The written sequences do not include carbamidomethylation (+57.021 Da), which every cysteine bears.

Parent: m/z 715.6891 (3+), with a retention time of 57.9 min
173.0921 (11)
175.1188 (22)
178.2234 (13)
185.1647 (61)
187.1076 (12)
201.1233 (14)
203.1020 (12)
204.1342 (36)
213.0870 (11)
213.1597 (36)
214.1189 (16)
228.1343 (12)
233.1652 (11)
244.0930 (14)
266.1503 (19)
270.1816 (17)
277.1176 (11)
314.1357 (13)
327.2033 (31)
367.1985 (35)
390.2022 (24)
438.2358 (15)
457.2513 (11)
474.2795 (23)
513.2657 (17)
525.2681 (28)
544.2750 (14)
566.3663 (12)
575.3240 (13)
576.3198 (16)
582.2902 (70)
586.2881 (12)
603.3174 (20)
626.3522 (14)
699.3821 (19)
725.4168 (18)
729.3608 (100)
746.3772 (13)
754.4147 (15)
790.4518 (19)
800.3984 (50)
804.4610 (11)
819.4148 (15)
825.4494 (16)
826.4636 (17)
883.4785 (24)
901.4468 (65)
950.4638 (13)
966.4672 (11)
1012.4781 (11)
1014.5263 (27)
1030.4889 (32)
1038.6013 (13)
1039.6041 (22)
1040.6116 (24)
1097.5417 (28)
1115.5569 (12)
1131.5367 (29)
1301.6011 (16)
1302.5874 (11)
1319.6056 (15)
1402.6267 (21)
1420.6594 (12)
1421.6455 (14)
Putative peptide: no confident match
Measured neutral mass: 2144.045 Da

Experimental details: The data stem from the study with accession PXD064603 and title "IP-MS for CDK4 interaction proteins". The sample was prepared from Homo sapiens. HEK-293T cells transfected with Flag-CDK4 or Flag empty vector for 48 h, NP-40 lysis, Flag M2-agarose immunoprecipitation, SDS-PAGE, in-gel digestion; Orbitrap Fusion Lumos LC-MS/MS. The sample: strain: HEK-293T; material: cells; genotype: Flag-CDK4 overexpression; treatment: anti-Flag immunoprecipitation; time: 48 h after transfection; extract: Flag M2-agarose pull-down, SDS-PAGE. Protease: trypsin. Mass spectrometer: Orbitrap Fusion Lumos. Fragmentation method: HCD.